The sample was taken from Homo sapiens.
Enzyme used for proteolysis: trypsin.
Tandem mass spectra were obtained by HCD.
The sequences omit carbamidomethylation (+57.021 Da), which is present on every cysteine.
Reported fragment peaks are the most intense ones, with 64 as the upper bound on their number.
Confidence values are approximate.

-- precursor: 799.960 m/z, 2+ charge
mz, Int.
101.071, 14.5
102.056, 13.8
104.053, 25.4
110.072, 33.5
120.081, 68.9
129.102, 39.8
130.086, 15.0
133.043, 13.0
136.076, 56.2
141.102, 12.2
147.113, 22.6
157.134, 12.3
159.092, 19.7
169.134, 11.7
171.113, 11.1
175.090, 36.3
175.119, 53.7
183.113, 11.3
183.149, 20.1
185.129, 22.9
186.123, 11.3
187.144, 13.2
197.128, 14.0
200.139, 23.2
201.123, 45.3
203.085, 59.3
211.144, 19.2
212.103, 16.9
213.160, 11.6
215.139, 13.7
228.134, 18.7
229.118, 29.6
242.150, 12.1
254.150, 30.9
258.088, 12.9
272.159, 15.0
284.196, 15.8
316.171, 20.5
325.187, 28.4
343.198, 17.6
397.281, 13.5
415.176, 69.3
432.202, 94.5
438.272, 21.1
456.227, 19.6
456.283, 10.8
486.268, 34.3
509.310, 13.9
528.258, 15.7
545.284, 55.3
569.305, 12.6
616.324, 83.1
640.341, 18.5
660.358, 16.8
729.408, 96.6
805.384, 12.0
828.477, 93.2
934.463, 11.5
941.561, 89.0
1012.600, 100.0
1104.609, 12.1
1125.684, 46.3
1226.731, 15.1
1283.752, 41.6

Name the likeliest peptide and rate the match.
MALGTLALVLALPCR
ID confidence: secure

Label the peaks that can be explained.
m/z 1012.600: y9
m/z 729.408: y6
m/z 432.202: y3
m/z 828.477: y7
m/z 941.561: y8
m/z 616.324: y5
m/z 415.176: y3-NH3
m/z 203.085: b2
m/z 545.284: y4
m/z 175.119: y1
m/z 1125.684: y10
m/z 1283.752: y12
m/z 175.090: a2
m/z 254.150: internal-LGT-H2O
m/z 104.053: immonium M
m/z 185.129: internal-AL
m/z 316.171: b3
m/z 183.149: internal-LP-CO
m/z 456.227: b5-H2O
m/z 211.144: internal-LP
m/z 343.198: internal-ALGT
m/z 284.196: internal-ALV
m/z 528.258: y4-NH3
m/z 1226.731: y11
m/z 272.159: internal-LGT
m/z 197.128: internal-TL-H2O
m/z 215.139: internal-TL
m/z 397.281: internal-LALV
m/z 187.144: internal-TL-CO
m/z 133.043: immonium C(cam)
m/z 258.088: internal-PC
m/z 157.134: internal-AL-CO
m/z 242.150: internal-ALG
m/z 213.160: internal-LV
m/z 171.113: internal-LG

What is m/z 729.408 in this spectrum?
m/z 729.408 represents y6, namely the last 6 residues (LALPCR), charge 1+.

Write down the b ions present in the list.
b2 and b3.

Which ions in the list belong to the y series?
y1, y3, y4, y5, y6, y7, y8, y9, y10, y11 and y12.